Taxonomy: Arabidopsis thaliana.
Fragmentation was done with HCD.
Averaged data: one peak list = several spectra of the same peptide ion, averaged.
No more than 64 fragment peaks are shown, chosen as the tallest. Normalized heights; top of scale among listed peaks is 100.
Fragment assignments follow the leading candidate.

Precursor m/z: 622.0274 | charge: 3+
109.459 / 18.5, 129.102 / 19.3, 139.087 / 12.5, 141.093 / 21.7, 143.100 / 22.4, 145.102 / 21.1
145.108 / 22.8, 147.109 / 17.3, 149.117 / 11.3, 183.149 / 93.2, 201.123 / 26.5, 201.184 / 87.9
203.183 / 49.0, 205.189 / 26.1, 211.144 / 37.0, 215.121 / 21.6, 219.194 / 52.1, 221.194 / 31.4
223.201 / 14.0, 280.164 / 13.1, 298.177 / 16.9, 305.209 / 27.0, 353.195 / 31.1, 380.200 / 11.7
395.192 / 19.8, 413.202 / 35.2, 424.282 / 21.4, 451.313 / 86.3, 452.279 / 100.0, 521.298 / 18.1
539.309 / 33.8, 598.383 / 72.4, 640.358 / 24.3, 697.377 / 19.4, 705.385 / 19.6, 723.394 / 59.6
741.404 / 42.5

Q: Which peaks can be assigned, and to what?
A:
* 280.164 = int PLS-H2O
* 298.177 = int PLS
* 305.209 = cleaved tag
* 413.202 = int PLSD
* 424.282 = a1
* 451.313 = y1
* 452.279 = b1
* 521.298 = b2-H2O
* 539.309 = b2
* 598.383 = y2
* 640.358 = b3
* 723.394 = b4-H2O
* 741.404 = b4

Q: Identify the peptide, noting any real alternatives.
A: [+304.2054]-FSTTPLSDIFK[+304.2054], probability 0.99

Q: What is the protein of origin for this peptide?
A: Peroxiredoxin-2F, mitochondrial (PRXIIF, Q9M7T0), residues 62 to 72.

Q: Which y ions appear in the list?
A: y1 and y2.

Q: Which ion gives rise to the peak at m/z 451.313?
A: At m/z 451.313 the ion is y1, which denotes the last residue (K), charge 1+.